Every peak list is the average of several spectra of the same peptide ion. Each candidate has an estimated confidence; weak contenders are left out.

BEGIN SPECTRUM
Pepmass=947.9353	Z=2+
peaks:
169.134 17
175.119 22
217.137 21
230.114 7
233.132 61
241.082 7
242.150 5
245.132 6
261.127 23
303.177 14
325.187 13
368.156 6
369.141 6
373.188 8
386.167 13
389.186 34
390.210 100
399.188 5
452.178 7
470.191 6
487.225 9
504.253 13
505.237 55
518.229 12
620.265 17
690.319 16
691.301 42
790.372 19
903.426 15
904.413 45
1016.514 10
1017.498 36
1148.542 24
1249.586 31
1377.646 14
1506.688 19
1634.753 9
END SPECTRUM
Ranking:
1. M(+15.99)IQEQTMLNVADN(+0.98)SGAR, secure
Modified residues: oxidation on M1 and deamidation on N13 | Molecular formula: C75H127N23O30S2 | Monoisotopic mass: 1893.8561 Da | Share of listed intensity explained: 87% | From protein: Large ribosomal subunit protein uL14 (rplN, P0ADY3) | Residues: 1-17 | Stretches of unproven order: M1-I2, G15-A16
Annotation:
- 175.12: y1
- 303.18: y3
- 390.21: y4
- 505.24: y5
- 620.27: y6
- 691.30: y7
- 790.37: y8
- 904.41: y9
- 1017.50: y10
- 1148.54: y11
- 1249.59: y12
- 1377.65: y13
- 1506.69: y14
- 1634.75: y15
- 261.13: b2
- 389.19: b3
- 518.23: b4
- 373.19: y4-17
- 487.23: y5-18
- 325.19: b3-64
- 233.13: a2
- 217.14: internal ML-28
- 230.11: internal QT
- 242.15: internal IQ
- 245.13: internal ML
- 368.16: internal QEQ-18
- 386.17: internal QEQ

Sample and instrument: Species of origin: Escherichia coli. Fragmentation type: HCD.